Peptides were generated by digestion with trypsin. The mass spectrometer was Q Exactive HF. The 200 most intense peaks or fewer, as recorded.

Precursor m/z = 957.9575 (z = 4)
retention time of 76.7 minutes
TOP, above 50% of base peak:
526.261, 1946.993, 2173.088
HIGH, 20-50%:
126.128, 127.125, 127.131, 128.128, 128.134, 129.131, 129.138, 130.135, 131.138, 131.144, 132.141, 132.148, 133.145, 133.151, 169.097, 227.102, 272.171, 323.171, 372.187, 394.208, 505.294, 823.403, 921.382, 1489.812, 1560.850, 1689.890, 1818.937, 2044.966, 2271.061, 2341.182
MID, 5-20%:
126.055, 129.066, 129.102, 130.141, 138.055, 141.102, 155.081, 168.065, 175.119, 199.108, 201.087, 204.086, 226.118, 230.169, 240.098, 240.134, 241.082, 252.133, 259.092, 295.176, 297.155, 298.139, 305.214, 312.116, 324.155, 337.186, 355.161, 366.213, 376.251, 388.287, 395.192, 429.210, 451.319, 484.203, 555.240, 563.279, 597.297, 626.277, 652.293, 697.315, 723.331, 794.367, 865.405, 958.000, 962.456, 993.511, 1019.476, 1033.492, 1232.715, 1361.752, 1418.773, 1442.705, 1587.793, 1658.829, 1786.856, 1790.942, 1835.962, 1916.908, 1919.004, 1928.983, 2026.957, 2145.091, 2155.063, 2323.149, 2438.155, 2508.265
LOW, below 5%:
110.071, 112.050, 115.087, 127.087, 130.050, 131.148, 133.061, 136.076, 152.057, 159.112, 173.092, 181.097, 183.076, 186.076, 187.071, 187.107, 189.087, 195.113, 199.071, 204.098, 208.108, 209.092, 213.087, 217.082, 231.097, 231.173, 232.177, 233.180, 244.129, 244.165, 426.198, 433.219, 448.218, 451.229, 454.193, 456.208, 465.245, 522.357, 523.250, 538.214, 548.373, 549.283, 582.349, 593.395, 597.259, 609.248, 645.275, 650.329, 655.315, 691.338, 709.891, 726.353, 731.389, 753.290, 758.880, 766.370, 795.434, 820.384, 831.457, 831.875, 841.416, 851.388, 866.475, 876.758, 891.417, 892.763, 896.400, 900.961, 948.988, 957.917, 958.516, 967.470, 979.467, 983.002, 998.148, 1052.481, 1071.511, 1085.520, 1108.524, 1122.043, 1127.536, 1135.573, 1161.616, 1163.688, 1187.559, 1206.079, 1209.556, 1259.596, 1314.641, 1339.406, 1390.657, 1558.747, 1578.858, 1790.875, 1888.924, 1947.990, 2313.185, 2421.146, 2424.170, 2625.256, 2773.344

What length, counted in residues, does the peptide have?
Residue count: 33.

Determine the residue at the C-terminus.
The residue is glycine (G).

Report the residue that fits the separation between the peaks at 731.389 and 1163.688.
The residue matching the gap of 432.299 is lysine (K) with a TMTpro tag, residue mass 432.302.

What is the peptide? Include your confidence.
[TMTpro]-AEPEK[TMTpro]S[Phospho]EGAAEEQPEPAPAPEQEAAAPGPAAGG, probability 99%

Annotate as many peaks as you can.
[(126.128, "reporter"), (127.087, "internal-PG-CO"), (127.125, "reporter"), (127.131, "reporter"), (128.128, "reporter"), (128.134, "reporter"), (129.066, "internal-GA"), (129.131, "reporter"), (129.138, "reporter"), (130.135, "reporter"), (130.141, "reporter"), (131.138, "reporter"), (131.144, "reporter"), (131.148, "reporter"), (132.141, "reporter"), (132.148, "reporter"), (133.145, "reporter"), (133.151, "reporter"), (141.102, "internal-PA-CO"), (155.081, "internal-PG"), (169.097, "internal-PA"), (173.092, "internal-AE-CO"), (183.076, "internal-AE-H2O"), (187.071, "internal-EG"), (199.108, "internal-EP-CO"), (201.087, "internal-AE"), (204.098, "y3"), (209.092, "internal-EP-H2O"), (226.118, "internal-QP"), (227.102, "internal-EP"), (231.097, "internal-EE-CO"), (240.134, "internal-APA"), (241.082, "internal-EE-H2O"), (252.133, "internal-PGP"), (259.092, "internal-EE"), (297.155, "internal-AAPG"), (298.139, "internal-EPA"), (305.214, "whole tag"), (323.171, "internal-APGP"), (324.155, "internal-PEP"), (337.186, "internal-PAPA"), (355.161, "internal-EQP"), (372.187, "y5"), (376.251, "b1"), (394.208, "internal-PGPAA"), (395.192, "internal-PEPA"), (426.198, "internal-APEQ"), (429.210, "y6"), (451.229, "internal-PGPAAG"), (484.203, "internal-EEQP"), (505.294, "b2"), (523.250, "internal-PAPEQ"), (526.261, "y7"), (555.240, "internal-PEQEA"), (563.279, "internal-PEPAPA"), (582.349, "b5++"), (597.297, "y8"), (626.277, "internal-PEQEAA"), (652.293, "internal-PAPEQE"), (709.891, "b8-H3PO4++"), (731.389, "b4"), (758.880, "b8++"), (1071.511, "b14++"), (1135.573, "b16-H3PO4++"), (1163.688, "b5"), (1232.715, "b6-H3PO4"), (1259.596, "b18-H2O++"), (1361.752, "b7-H3PO4"), (1390.657, "y16"), (1418.773, "b8-H3PO4"), (1442.705, "b7-NH3"), (1489.812, "b9-H3PO4"), (1558.747, "y18"), (1560.850, "b10-H3PO4"), (1587.793, "b9"), (1658.829, "b10"), (1689.890, "b11-H3PO4"), (1818.937, "b12-H3PO4"), (1888.924, "a12"), (1916.908, "b12"), (1946.993, "b13-H3PO4"), (1947.990, "b13-H3PO4 isotope"), (2026.957, "b13-H2O"), (2044.966, "b13"), (2173.088, "b15-H3PO4"), (2271.061, "b15"), (2341.182, "b17-H3PO4"), (2421.146, "b17-H2O")]

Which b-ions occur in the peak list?
b1, b2, b4, b5, b8, b9, b10, b12, b13, b14 and b15.

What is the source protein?
Brain acid soluble protein 1 (Basp1, Q05175), residues 86 to 118.

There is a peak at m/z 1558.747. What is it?
m/z 1558.747 is labelled y18, which refers to the last 18 residues (PAPAPEQEAAAPGPAAGG), charge 1+.